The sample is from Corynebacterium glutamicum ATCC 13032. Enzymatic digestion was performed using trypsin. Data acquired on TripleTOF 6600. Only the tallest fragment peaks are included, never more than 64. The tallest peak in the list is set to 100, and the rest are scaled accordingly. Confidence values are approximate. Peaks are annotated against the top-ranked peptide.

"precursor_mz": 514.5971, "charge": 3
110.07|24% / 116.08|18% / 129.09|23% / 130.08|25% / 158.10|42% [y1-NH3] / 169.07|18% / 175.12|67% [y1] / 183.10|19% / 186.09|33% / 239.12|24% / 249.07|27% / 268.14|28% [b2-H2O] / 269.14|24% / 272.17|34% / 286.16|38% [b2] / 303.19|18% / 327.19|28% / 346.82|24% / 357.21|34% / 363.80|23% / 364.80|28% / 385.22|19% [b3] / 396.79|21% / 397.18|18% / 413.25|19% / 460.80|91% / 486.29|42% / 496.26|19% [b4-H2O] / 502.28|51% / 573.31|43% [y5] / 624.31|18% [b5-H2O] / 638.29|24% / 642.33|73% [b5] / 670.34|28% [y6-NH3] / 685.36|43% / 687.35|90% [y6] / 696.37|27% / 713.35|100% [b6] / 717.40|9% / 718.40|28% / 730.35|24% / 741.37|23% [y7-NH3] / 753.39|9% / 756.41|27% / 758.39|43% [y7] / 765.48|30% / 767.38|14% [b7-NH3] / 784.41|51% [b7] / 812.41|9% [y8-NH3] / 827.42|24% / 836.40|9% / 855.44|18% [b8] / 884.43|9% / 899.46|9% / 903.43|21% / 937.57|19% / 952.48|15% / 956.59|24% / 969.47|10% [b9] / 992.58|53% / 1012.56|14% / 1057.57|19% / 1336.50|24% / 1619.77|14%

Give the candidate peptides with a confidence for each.
ERVEQAAANAAQQR - 0.99

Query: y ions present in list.
y1, y5, y6 and y7.

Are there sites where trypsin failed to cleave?
No cut occurred after R2, so the count is 1.